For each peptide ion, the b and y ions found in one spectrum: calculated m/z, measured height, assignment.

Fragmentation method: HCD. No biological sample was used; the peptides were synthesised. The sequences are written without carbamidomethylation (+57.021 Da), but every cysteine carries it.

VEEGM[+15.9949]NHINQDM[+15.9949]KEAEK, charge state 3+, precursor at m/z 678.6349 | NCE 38
- 147.113|37 <y1>
- 229.118|100 <b2>
- 276.155|20 <y2>
- 347.193|55 <y3>
- 376.186|5 <y6²⁺>
- 476.235|33 <y4>
- 554.751|3 <y9²⁺>
- 604.330|16 <y5>
- 679.822|8 <y11²⁺>
- 736.844|3 <y12²⁺>
- 751.365|21 <y6>
- 838.872|4 <y14²⁺>
- 866.392|10 <y7>
- 903.393|15 <y15²⁺>
- 994.451|4 <y8>
- 1108.494|23 <y9>
- 1221.578|11 <y10>

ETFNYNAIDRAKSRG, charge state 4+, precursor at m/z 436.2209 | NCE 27
- 225.473|3 <y6³⁺>
- 231.098|1 <b2>
- 301.510|3 <y8³⁺>
- 319.172|3 <y3>
- 325.189|7 <y9³⁺>
- 337.706|14 <y6²⁺>
- 363.204|4 <y10³⁺>
- 395.220|52 <y7²⁺>
- 417.558|9 <y11³⁺>
- 447.267|2 <y4>
- 451.762|61 <y8²⁺>
- 455.573|16 <y12³⁺>
- 487.281|100 <y9²⁺>
- 492.209|4 <b4>
- 504.595|20 <y13³⁺>
- 538.278|2 <y14³⁺>
- 544.302|69 <y10²⁺>
- 625.834|35 <y11²⁺>
- 655.272|2 <b5>
- 682.855|20 <y12²⁺>

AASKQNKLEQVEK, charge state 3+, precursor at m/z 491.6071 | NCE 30
- 143.081|29 <b2>
- 147.113|31 <y1>
- 230.114|4 <b3>
- 276.155|13 <y2>
- 373.208|4 <y6²⁺>
- 375.224|9 <y3>
- 421.248|9 <b8²⁺>
- 437.256|6 <y7²⁺>
- 485.769|7 <b9²⁺>
- 486.267|34 <b5>
- 494.277|9 <y8²⁺>
- 503.282|13 <y4>
- 549.799|23 <b10²⁺>
- 558.306|13 <y9²⁺>
- 599.333|7 <b11²⁺>
- 600.310|8 <b6>
- 622.354|21 <y10²⁺>
- 632.325|34 <y5>
- 663.854|8 <b12²⁺>
- 665.870|100 <y11²⁺>
- 701.388|26 <y12²⁺>
- 728.405|7 <b7>
- 745.409|30 <y6>
- 987.547|7 <y8>
- 1115.605|5 <y9>

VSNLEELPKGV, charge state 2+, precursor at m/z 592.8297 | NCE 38
- 118.086|3 <y1>
- 175.108|3 <y2>
- 187.108|12 <b2>
- 301.151|13 <b3>
- 303.203|20 <y3>
- 400.255|100 <y4>
- 513.340|15 <y5>
- 642.382|7 <y6>
- 771.425|13 <y7>
- 884.509|4 <y8>
- 998.552|3 <y9>
- 1085.584|6 <y10>

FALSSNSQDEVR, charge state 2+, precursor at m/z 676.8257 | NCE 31
- 175.119|15 <y1>
- 219.113|98 <b2>
- 274.187|17 <y2>
- 332.197|12 <b3>
- 403.230|14 <y3>
- 419.229|5 <b4>
- 467.715|2 <y8²⁺>
- 511.231|3 <y9²⁺>
- 518.257|11 <y4>
- 567.773|4 <y10²⁺>
- 646.315|12 <y5>
- 733.348|26 <y6>
- 847.390|26 <y7>
- 934.422|53 <y8>
- 1021.454|100 <y9>
- 1134.539|34 <y10>
- 1205.576|7 <y11>

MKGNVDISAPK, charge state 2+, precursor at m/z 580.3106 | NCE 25
- 244.166|21 <y2>
- 260.143|29 <b2>
- 514.790|36 <y10²⁺>
- 630.346|14 <y6>
- 900.479|100 <y9>
- 916.456|14 <b9>
- 1028.573|7 <y10>

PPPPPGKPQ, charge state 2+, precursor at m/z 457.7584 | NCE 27
- 147.076|7 <y1>
- 195.113|24 <b2>
- 244.129|29 <y2>
- 263.653|4 <y5²⁺>
- 312.179|34 <y6²⁺>
- 336.197|2 <b7²⁺>
- 360.706|91 <y7²⁺>
- 384.724|4 <b8²⁺>
- 409.232|100 <y8²⁺>
- 526.298|13 <y5>
- 623.351|27 <y6>
- 671.388|8 <b7>
- 720.404|71 <y7>
- 817.457|7 <y8>

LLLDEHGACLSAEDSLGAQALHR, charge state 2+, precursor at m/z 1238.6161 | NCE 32
- 175.119|51 <y1>
- 227.175|18 <b2>
- 312.178|24 <y2>
- 425.262|17 <y3>
- 455.286|7 <b4>
- 496.299|22 <y4>
- 584.329|6 <b5>
- 624.358|14 <y5>
- 695.395|10 <y6>
- 721.388|43 <b6>
- 752.416|43 <y7>
- 778.409|32 <b7>
- 849.446|39 <b8>
- 849.915|5 <y16²⁺>
- 865.500|11 <y8>
- 878.426|11 <y17²⁺>
- 946.955|86 <y18²⁺>
- 952.532|100 <y9>
- 1009.477|29 <b9>
- 1011.477|51 <y19²⁺>
- 1067.559|32 <y10>
- 1068.990|26 <y20²⁺>
- 1122.561|23 <b10>
- 1125.532|34 <y21²⁺>
- 1182.074|10 <y22²⁺>
- 1196.602|27 <y11>
- 1209.593|8 <b11>
- 1267.639|38 <y12>
- 1280.630|9 <b12>
- 1354.671|62 <y13>
- 1409.673|13 <b13>
- 1467.755|28 <y14>
- 1524.700|33 <b14>
- 1611.732|7 <b15>
- 1627.786|34 <y15>
- 1698.823|26 <y16>
- 1724.816|5 <b16>
- 1755.844|60 <y17>
- 1852.875|5 <b18>
- 1892.903|9 <y18>

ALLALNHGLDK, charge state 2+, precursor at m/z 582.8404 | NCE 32
- 147.113|15 <y1>
- 185.128|100 <b2>
- 262.140|14 <y2>
- 298.213|48 <b3>
- 342.177|2 <y6²⁺>
- 369.250|20 <b4>
- 375.224|3 <y3>
- 398.719|13 <y7²⁺>
- 432.245|22 <y4>
- 434.238|33 <y8²⁺>
- 482.334|2 <b5>
- 490.780|76 <y9²⁺>
- 547.322|16 <y10²⁺>
- 569.304|24 <y5>
- 596.377|1 <b6>
- 683.347|39 <y6>
- 733.436|3 <b7>
- 790.457|3 <b8>
- 796.431|51 <y7>
- 867.468|92 <y8>
- 903.541|3 <b9>
- 980.552|65 <y9>
- 1018.568|6 <b10>

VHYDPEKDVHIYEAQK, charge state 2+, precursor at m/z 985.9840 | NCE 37
- 147.113|5 <y1>
- 237.135|100 <b2>
- 275.171|4 <y2>
- 346.208|12 <y3>
- 400.198|24 <b3>
- 475.251|7 <y4>
- 515.225|20 <b4>
- 610.788|3 <b10²⁺>
- 638.314|13 <y5>
- 728.875|3 <y12²⁺>
- 741.320|2 <b6>
- 748.862|2 <b12²⁺>
- 751.398|7 <y6>
- 786.389|2 <y13²⁺>
- 869.415|2 <b7>
- 888.457|8 <y7>
- 984.442|7 <b8>
- 987.526|4 <y8>
- 1083.510|3 <b9>
- 1102.553|3 <y9>
- 1220.569|2 <b10>
- 1230.648|2 <y10>
- 1333.654|2 <b11>
- 1456.743|8 <y12>